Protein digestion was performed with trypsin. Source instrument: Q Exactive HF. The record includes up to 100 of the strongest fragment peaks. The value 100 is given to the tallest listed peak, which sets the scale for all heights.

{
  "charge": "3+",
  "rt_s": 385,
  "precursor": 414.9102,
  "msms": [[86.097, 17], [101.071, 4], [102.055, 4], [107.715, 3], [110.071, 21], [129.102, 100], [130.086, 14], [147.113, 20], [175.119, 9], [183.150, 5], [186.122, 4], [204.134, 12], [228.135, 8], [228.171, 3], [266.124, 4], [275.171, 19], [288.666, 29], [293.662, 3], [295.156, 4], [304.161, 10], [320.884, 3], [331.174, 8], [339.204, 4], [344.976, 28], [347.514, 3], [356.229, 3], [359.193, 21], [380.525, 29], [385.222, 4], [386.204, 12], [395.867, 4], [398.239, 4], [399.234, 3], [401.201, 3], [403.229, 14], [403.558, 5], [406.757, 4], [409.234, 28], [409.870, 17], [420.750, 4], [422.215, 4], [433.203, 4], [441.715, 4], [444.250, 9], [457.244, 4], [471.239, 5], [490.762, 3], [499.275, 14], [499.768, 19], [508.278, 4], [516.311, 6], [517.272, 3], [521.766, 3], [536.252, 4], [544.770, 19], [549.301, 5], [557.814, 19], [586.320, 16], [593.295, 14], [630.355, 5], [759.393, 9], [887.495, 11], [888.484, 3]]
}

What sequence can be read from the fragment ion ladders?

The uncharged mass of the precursor at m/z 414.9102 (3+) is 1241.709 Da.

Starting from water plus a proton (19.018), the y series reads from the C-terminus:
y1 147.113: +128.095 = K
y2 204.134: +57.021 = G
y3 275.171: +71.037 = A
y4 403.229: +128.058 = Q
y5 516.311: +113.082 = L/I
y6 630.355: +114.044 = N
y7 759.393: +129.038 = E
y8 887.495: +128.102 = K
MH+ - last y ion: 355.22 = a gap that this step does not resolve

Stepping through the b ions from the N-terminus, beginning from a proton (1.007):
b2 228.171: +227.164 = tentatively K + V, order unknown
b3 356.229: +128.058 = Q

So far the sequence reads (227.164 Da)QKENLQAGK, with masses in place of the unread parts. I and L are not distinguished.

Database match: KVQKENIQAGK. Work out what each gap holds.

KV accounts for the 227.164 gap (calc. 227.163).
Peptide mass: 1241.709 Da (calculated).

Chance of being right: 99%
Explained peaks: 86.10 is immonium L/I, 101.07 is immonium Q, 102.06 is immonium E, 129.10 is y1-H2O, 130.09 is y1-NH3, 147.11 is y1, 186.12 is y2-H2O, 204.13 is y2, 228.17 is b2, 275.17 is y3, 339.20 is b3-NH3, 356.23 is b3, 385.22 is y4-H2O, 386.20 is y4-NH3, 403.23 is y4, 409.23 is p-NH3^3+, 420.75 is b7^2+, 444.25 is y8^2+, 499.28 is y9-H2O^2+, 499.77 is y9-NH3^2+, 508.28 is y9^2+, 516.31 is y5, 549.30 is y10-NH3^2+, 557.81 is y10^2+, 630.36 is y6, 759.39 is y7, 887.50 is y8